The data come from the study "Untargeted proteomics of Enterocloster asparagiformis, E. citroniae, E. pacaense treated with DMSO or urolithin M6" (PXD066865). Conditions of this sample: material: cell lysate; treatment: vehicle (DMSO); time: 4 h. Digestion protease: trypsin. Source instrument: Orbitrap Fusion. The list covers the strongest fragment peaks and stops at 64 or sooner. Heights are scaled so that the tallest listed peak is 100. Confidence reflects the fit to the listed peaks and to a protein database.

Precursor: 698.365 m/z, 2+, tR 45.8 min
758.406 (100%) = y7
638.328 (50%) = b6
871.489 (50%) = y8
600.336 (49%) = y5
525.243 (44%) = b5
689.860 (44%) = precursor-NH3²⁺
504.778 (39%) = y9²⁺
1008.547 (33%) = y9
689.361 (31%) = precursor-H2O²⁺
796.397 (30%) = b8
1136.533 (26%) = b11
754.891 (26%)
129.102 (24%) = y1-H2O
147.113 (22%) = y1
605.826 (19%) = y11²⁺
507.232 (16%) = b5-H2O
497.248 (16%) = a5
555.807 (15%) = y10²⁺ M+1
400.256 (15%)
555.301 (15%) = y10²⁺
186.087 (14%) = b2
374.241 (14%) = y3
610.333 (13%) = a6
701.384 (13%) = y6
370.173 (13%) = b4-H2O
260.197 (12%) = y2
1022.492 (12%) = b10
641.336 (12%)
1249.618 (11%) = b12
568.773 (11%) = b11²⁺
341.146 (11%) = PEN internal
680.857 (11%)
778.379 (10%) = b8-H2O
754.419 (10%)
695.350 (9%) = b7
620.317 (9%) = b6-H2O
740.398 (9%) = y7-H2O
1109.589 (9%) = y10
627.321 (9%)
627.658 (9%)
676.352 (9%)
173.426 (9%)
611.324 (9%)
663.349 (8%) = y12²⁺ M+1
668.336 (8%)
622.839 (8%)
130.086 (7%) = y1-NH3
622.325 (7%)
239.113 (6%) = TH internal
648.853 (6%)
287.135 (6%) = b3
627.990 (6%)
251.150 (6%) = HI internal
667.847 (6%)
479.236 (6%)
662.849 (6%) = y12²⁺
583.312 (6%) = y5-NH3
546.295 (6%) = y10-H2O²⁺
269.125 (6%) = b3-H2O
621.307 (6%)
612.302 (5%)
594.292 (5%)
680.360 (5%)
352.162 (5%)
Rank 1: ANTTHIGTPENIK, probability 0.99
PTMs: none
Elemental formula: C59H98N18O21
Intensity explained: 82%
Bond coverage: 11 of 12
Observed mass: 1394.715 Da
Residues the ladder does not order: P9-E10